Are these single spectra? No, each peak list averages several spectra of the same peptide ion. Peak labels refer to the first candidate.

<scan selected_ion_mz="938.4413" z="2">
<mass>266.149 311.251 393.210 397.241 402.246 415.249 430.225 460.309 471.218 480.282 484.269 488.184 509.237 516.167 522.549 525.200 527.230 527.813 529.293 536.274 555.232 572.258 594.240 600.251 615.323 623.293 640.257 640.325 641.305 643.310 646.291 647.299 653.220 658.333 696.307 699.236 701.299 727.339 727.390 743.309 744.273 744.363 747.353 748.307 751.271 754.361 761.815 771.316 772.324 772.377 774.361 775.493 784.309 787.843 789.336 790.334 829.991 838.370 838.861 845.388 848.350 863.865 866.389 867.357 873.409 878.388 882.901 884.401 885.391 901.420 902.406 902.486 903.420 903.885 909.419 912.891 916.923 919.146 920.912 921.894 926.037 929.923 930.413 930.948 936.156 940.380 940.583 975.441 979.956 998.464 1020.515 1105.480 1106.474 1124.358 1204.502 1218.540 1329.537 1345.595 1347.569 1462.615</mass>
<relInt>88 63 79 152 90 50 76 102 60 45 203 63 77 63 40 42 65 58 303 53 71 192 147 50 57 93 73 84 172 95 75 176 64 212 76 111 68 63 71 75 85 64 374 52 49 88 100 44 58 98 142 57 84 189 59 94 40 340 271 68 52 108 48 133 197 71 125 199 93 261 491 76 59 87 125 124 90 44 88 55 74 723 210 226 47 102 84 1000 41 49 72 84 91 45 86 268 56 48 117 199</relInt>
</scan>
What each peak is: 402.246 is y3 +NLR, 747.353 is y6 +TDE, 878.388 is y7 +M, 975.441 is y8 +P, 1218.540 is y10 +NE, 1347.569 is y11 +E, 787.843 is y13 2+ +LN, 838.370 is y14 2+ +T, 415.249 is b4, 529.293 is b5 +N, 658.333 is b6 +E, 772.377 is b7 +N, 901.420 is b8 +E, 998.464 is b9 +P, 1345.595 is b12 +MTD, 1329.537 is y11-H2O, 397.241 is b4-H2O, 640.325 is b6-H2O, 641.305 is b6-NH3, 754.361 is b7-H2O, 884.401 is b8-NH3, 873.409 is a8, 929.923 is parent-NH3 2+, 471.218 is int(LNEN), 838.861 is y14 2+ M+1, 885.391 is b8-NH3 M+1, 930.413 is parent-NH3 2+ M+1
Top candidate: LSTLNENEPMTDENLR, 0.99
Modified residues: none
Molecular formula: C76H126N22O31S
Explained intensity: 47%
Bond coverage: 11 of 15

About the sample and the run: The sample was taken from Zea mays. The spectra were recorded with CID fragmentation.